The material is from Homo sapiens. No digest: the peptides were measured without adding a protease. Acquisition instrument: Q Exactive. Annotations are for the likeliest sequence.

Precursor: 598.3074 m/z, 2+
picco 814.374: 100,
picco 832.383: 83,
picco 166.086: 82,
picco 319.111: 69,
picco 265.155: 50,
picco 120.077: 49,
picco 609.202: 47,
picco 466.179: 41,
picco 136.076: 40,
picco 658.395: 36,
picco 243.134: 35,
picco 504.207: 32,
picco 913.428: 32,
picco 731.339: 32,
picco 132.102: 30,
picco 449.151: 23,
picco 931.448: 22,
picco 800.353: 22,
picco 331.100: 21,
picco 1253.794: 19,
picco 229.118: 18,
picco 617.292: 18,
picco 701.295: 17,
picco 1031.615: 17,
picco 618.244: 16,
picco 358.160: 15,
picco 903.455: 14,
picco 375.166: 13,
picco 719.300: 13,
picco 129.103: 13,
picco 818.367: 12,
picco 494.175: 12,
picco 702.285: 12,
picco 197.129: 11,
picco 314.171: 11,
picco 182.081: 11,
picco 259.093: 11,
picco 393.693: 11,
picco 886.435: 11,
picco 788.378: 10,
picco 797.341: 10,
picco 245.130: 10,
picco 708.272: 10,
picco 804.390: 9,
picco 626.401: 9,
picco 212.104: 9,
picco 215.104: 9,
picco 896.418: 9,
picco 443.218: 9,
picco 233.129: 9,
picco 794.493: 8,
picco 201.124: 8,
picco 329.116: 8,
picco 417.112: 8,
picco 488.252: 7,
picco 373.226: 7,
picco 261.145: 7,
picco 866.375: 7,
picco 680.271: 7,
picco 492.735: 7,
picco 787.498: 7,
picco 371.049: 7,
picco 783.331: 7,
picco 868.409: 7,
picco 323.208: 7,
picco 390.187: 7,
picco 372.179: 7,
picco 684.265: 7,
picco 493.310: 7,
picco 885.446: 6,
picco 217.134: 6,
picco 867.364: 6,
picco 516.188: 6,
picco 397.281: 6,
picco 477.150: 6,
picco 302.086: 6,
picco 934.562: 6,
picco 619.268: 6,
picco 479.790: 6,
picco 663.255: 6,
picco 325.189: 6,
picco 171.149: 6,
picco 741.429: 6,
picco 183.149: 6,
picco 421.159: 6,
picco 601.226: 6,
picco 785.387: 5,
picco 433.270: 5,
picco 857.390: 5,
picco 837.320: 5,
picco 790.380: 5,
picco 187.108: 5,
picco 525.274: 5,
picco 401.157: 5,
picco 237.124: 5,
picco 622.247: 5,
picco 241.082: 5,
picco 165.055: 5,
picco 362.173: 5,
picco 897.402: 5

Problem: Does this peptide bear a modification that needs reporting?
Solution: No modification to report.

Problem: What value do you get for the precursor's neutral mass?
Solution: 1194.600 Da, the result of (m/z minus 1.00728) times 2.

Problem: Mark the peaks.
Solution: 166.086 y1 +F | 265.155 y2 +V | 325.189 b3 +LPN | 488.252 b4 +Y | 617.292 b5 +E | 731.339 b6 +N | 832.383 b7 +T | 931.448 b8 +V | 814.374 b7-H2O | 183.149 a2 | 804.390 a7 | 903.455 a8 | 375.166 internal PNY | 504.207 internal PNYE | 719.300 internal PNYENT | 136.076 imm Y

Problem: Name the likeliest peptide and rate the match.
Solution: LPNYENTVVF
Chance of being right: 99%

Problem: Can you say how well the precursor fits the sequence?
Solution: The mass error is +6.8 ppm, as the calculated m/z is 598.3033.

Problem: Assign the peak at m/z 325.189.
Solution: The ion b3 accounts for m/z 325.189: the first 3 residues (LPN), charge 1+.